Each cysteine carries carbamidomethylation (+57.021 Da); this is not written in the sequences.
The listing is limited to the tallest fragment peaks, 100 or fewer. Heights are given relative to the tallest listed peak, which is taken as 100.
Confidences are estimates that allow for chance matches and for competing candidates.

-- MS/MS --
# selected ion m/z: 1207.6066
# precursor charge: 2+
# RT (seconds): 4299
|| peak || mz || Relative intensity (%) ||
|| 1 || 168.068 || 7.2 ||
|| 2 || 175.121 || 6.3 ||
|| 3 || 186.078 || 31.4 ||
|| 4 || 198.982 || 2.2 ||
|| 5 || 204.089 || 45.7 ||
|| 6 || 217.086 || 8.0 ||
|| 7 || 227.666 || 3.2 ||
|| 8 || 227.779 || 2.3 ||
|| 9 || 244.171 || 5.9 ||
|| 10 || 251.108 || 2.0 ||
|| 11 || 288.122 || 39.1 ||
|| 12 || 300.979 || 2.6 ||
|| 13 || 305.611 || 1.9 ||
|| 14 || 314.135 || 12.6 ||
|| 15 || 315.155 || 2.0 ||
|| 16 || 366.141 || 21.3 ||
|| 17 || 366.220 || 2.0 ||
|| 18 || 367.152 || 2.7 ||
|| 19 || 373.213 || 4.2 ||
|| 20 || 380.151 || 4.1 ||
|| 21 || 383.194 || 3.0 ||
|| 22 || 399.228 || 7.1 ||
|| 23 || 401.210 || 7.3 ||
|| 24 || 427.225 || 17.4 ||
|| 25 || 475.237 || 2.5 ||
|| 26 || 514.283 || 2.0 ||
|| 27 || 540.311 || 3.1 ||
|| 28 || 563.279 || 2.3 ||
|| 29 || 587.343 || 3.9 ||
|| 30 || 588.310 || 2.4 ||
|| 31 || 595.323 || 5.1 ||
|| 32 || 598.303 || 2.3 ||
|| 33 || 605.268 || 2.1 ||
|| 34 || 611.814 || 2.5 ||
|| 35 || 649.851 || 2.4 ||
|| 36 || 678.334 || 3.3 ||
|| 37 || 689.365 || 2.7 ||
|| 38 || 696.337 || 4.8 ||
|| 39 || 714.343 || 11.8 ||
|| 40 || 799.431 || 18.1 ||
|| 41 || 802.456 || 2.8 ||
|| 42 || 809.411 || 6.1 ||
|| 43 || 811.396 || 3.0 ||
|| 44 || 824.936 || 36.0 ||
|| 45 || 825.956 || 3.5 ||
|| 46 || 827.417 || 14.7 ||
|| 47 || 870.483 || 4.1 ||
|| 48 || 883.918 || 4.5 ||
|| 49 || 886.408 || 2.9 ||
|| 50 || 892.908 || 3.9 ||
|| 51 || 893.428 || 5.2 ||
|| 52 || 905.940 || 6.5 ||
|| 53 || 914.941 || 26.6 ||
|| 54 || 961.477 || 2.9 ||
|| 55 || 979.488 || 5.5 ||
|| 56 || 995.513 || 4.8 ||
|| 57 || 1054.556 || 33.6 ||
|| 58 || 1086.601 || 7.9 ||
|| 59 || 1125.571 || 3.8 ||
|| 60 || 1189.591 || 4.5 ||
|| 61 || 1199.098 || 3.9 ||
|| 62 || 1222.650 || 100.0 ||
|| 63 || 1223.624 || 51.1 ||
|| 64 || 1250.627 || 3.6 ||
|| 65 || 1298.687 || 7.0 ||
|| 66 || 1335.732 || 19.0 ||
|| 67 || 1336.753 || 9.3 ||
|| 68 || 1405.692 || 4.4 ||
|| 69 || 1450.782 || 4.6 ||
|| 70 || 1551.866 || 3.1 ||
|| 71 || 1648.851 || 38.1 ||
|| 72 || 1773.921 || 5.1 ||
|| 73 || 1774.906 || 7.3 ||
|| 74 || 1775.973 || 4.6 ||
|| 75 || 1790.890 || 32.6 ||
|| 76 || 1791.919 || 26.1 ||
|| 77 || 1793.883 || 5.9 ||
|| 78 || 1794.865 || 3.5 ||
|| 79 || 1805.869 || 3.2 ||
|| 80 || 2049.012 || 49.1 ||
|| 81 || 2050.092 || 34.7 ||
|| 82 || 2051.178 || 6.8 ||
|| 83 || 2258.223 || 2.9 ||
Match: SEALPTDLPAPSAPDLTEPK with O-linked sugar of composition HexNAc1Hex1 (+365.132 Da) (unlocalised) (prob. 90%)
Precursor neutral mass: 2413.199 Da
Identified fragments:
mz,ion
373.213,y3
587.343,y5
799.431,y7
1054.556,y10
1125.571,y11
1222.650,y12
611.814,y12++
1335.732,y13
1648.851,y16
824.936,y16++
217.086,b2
288.122,b3
401.210,b4
714.343,b7
827.417,b8
995.513,b10
1250.627,b13
1805.869,b18
383.194,b4-H2O
809.411,b8-H2O
168.068,HexNAc-2H2O
186.078,HexNAc-H2O
204.089,HexNAc
366.141,HexHexNAc
2049.012,Y0
427.225,int LPTD

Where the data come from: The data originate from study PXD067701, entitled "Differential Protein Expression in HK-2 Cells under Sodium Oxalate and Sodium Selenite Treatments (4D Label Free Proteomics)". Origin (species): Homo sapiens. Sample conditions: strain: HK-2; material: cells. Proteolytic enzyme: trypsin. Which instrument and fragmentation? Q Exactive and HCD.